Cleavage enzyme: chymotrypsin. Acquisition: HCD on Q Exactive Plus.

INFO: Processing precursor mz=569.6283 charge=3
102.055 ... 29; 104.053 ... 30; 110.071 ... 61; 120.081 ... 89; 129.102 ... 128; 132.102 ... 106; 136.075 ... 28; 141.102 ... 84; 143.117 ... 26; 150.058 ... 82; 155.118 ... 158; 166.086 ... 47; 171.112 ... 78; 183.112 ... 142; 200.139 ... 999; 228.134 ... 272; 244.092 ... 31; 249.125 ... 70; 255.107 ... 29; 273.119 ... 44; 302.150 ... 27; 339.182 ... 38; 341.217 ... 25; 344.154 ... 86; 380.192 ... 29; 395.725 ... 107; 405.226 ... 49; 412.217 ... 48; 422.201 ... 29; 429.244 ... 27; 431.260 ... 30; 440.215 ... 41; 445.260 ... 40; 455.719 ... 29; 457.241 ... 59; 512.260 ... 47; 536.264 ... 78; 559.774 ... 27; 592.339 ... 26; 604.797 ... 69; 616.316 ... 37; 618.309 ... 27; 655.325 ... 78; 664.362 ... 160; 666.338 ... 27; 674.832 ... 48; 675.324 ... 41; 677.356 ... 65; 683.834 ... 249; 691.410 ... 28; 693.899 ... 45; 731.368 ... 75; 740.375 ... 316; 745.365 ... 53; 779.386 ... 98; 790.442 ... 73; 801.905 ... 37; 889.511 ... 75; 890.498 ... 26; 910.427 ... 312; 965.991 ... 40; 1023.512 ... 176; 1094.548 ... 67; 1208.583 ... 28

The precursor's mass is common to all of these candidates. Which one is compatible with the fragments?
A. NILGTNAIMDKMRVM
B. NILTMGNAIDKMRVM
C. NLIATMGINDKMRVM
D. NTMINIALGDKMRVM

Result: A, NILGTNAIMDKMRVM. Number of matched b and y ions: 18 for A, 10 for B, 10 for C and 6 for D.

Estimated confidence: 99%
Marked peaks: 200.139: a2, 740.375: y13(2+), 910.427: y7, 228.134: b2, 683.834: y12(2+), 1023.512: y8, 664.362: y5, 779.386: y6, 344.154: internal GTNA, 150.058: y1, 655.325: y11(2+), 536.264: y4, 171.112: internal LG, 731.368: y13-H2O(2+), 249.125: y2, 604.797: y10(2+), 1094.548: y9, 405.226: y3, 674.832: y12-H2O(2+), 512.260: y8(2+), 273.119: internal GTN, 675.324: y12-NH3(2+), 104.053: Imm-M, 455.719: y7(2+), 255.107: internal GTN-H2O, 1208.583: y10, 143.117: internal LG-CO, 341.217: b3